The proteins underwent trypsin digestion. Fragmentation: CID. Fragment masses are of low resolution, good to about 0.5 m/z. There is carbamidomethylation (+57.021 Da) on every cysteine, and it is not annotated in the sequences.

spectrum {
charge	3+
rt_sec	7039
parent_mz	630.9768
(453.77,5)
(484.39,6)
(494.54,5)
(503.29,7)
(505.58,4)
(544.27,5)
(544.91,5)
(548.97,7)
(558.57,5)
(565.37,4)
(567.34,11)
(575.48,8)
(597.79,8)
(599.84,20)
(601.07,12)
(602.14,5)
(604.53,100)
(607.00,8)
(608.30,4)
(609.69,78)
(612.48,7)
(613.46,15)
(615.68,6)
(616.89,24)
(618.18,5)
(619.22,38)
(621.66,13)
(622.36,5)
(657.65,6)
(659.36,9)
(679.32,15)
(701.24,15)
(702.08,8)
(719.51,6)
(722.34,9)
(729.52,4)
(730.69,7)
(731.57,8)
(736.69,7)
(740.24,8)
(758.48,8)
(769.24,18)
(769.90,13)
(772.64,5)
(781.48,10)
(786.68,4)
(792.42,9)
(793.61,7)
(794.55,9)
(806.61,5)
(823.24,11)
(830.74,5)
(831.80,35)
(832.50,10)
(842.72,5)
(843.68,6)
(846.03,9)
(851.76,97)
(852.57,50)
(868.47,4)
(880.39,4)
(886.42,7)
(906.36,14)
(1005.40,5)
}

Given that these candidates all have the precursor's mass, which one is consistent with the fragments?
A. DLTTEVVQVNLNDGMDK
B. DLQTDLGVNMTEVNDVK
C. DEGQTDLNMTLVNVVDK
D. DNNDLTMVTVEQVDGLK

Candidate A. Looking at matched b and y ions, we get 15 for A, 3 for B, 2 for C and 5 for D.

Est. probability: 99%
Peak labels: 565.37 is y5+, 679.32 is y6+ +N, 792.42 is y7+ +L, 906.36 is y8+ +N, 453.77 is y8++, 1005.40 is y9+ +V, 503.29 is y9++, 567.34 is y10++ +Q, 616.89 is y11++ +V, 781.48 is y14++ +TEV, 831.80 is y15++ +T, 659.36 is b6+, 758.48 is b7+ +V, 886.42 is b8+ +Q